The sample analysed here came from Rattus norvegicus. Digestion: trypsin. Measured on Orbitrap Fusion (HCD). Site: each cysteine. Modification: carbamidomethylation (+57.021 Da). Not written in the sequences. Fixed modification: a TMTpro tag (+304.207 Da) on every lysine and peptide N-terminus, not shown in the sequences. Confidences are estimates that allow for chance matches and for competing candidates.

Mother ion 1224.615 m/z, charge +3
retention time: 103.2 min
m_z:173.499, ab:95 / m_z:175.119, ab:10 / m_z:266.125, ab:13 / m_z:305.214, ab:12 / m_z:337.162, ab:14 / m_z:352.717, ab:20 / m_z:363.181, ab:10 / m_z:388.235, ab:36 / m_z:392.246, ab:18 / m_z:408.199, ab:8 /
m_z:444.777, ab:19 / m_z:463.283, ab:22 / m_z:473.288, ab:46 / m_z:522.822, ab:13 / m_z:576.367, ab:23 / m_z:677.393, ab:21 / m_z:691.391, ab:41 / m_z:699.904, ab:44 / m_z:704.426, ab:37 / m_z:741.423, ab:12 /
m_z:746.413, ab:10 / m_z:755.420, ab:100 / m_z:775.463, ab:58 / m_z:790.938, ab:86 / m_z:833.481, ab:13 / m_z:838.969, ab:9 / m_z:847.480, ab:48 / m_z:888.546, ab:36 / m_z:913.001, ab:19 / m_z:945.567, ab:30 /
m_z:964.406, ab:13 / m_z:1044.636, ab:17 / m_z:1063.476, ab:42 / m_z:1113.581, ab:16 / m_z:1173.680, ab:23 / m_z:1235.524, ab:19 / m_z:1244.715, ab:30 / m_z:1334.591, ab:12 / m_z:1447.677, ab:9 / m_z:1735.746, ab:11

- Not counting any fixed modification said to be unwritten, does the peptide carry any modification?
  None.

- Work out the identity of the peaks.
  755.420: b(12)++, 790.938: b(13)++, 775.463: b(5), 847.480: b(14)++, 1063.476: y(10), 691.391: b(11)++, 704.426: b(4), 888.546: b(6), 1244.715: b(10), 945.567: b(7), 576.367: b(3), 1173.680: b(9), 463.283: b(2), 913.001: b(15)++, 1235.524: y(12), 392.246: b(1), 1044.636: b(8), 337.162: internal AHQ, 964.406: y(9), 266.125: internal HQ, 305.214: whole tag, 1334.591: y(13), 175.119: y(1), 746.413: b(12)-H2O++, 363.181: y(3), 838.969: b(14)-NH3++, 1447.677: y(14), 408.199: internal AHQA

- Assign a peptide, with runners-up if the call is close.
  SALQAIGVEAHQAIMIGDDIVGDVGGAQQCGMR (confidence 0.99)

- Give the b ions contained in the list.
  b1, b2, b3, b4, b5, b6, b7, b8, b9, b10, b11, b12, b13, b14 and b15.

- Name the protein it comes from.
  Phospholysine phosphohistidine inorganic pyrophosphate phosphatase (Lhpp, Q5I0D5), residues 197 to 229; it is shared, with other genes numbering 1.

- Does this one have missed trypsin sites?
  Count: 0.